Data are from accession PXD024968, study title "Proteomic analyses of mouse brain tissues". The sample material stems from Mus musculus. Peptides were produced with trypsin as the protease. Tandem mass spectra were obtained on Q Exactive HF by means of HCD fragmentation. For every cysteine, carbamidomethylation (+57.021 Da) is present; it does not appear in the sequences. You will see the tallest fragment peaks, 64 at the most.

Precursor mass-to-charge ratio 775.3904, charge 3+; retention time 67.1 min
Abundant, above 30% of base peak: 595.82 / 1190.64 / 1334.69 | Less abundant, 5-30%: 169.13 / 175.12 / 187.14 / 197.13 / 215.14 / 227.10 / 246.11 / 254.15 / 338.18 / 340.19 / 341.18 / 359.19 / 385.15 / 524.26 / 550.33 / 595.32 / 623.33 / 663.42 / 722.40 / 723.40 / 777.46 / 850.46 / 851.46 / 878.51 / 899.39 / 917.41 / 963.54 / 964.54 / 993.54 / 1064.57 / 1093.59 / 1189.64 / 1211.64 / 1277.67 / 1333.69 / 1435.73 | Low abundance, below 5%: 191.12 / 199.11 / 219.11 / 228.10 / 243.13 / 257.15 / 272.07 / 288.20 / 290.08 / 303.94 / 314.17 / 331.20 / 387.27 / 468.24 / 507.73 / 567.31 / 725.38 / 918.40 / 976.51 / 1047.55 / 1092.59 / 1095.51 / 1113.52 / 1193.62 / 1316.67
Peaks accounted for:
mz,ion
175.12,y1 +R
288.20,y2 +L
387.27,y3 +V
550.33,y4 +Y
663.42,y5 +L
777.46,y6 +N
878.51,y7 +T
993.54,y8 +D
1064.57,y9 +A
1211.64,y10 +F
290.08,b2 +EC
917.41,b7
507.73,b8²⁺ +P
1113.52,b9 +V
976.51,y8-NH3
1047.55,y9-NH3
1193.62,y10-H2O
272.07,b2-H2O
385.15,b3-H2O
899.39,b7-H2O
1095.51,b9-H2O
Best hit: ECLEKQEPVFADTNLYVLR
Confidence: 0.99
Next best: none
Modifications: only the fixed ones
Formula: C103H162N26O33S
Calculated mass: 2323.1518 Da
Matched intensity: 23%
From protein: Histone-lysine N-methyltransferase Smyd1 (Smyd1, P97443)
Observed mass: 2323.149 Da
Looks chimeric with: ITGSPEIQVVWYR, 2+, precursor 774.41. Ions: b2 215.14, y2 338.18, b4 359.19, y3 524.26, y4 623.33, y5 722.40, y6 850.46, y7 963.54, y9 1189.64, y11 1333.69